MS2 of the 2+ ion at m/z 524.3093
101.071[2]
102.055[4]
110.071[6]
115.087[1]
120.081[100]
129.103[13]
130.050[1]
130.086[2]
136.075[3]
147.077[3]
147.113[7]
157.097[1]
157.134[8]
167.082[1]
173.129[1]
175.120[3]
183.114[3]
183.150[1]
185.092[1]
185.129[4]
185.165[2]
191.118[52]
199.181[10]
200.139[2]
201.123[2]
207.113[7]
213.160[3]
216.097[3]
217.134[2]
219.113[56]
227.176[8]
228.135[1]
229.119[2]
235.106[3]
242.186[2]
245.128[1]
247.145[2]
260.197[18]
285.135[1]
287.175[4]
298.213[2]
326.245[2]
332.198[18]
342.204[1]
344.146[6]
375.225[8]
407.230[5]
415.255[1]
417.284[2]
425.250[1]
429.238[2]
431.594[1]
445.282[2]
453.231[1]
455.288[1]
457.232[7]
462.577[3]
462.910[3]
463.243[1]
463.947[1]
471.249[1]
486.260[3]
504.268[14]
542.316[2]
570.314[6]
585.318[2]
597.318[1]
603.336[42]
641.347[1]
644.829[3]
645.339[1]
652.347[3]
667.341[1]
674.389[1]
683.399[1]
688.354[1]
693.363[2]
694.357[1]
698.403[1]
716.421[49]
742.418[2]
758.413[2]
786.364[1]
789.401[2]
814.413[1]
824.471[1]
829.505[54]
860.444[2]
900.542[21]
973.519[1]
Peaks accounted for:
F immonium	120.081
b(2)	219.113
y(7)	829.505
a(2)	191.118
y(6)	716.421
y(5)	603.336
y(8)	900.542
y(2)	260.197
b(3)	332.198
y(4)	504.268
y(1)-H2O	129.103
int. LL-CO	199.181
int. LL	227.176
y(3)	375.225
int. AL-CO	157.134
y(1)	147.113
int. LVED	457.232
int. VED	344.146
E immonium	102.055
int. AL	185.129
y(4)-H2O	486.260
int. LV	213.160
int. ALL	298.213
int. VE	229.119
b(4)	445.282
y(1)-NH3	130.086
int. LV-CO	185.165
int. VE-CO	201.123
int. LLV	326.245
y(2)-H2O	242.186
a(4)	417.284
int. LVE	342.204
y(6)-H2O	698.403
y(7)^2	415.255
int. LLVE	455.288
Peptide candidates:
  FALLVEDLK (0.99)
Mods: none; Precursor error: +2.7 ppm; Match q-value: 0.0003; Precursor neutral mass: 1046.604 Da

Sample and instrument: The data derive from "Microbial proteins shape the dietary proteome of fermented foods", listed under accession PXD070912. Sample details: material: tempeh; extract: SDS lysate, S-Trap tryptic peptides. For digestion, trypsin was used. The mass spectrometer used was Orbitrap Exploris 480, with HCD as the fragmentation method.